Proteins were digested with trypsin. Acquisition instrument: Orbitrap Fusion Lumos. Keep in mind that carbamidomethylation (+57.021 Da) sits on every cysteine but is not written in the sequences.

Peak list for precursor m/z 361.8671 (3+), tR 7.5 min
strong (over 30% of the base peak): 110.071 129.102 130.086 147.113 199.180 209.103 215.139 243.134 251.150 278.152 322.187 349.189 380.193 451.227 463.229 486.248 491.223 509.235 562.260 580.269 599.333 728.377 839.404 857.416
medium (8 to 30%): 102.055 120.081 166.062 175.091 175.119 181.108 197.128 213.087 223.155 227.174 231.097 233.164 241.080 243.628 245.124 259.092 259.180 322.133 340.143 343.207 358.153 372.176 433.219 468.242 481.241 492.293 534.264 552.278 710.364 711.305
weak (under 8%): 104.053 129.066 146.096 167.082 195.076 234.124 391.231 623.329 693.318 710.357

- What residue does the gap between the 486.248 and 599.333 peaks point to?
  For a gap of 113.085, the match is leucine or isoleucine (L/I), with residue mass 113.084.

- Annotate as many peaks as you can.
  - 147.11: y1 +K
- 278.15: y2 +M
- 349.19: y3 +A
- 486.25: y4 +H
- 243.63: y4²⁺
- 599.33: y5 +I
- 728.38: y6 +E
- 857.42: y7 +E
- 227.17: b2 +LL
- 129.10: y1-H2O
- 130.09: y1-NH3
- 710.36: y6-H2O
- 839.40: y7-H2O
- 199.18: a2
- 322.19: int IHA
- 340.14: int HAM
- 372.18: int LEE
- 380.19: int EIH
- 451.23: int EIHA
- 509.24: int EEIH
- 102.06: Imm-E
- 104.05: Imm-M
- 110.07: Imm-H

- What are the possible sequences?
    LLEEIHAMK (99%)

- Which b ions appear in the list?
  b2.

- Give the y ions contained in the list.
  y1, y2, y3, y4, y5, y6 and y7.

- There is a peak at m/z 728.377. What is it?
  The peak at m/z 728.377 is the ion y6, which here means the last 6 residues (EIHAMK), charge 1+.

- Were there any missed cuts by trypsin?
  None.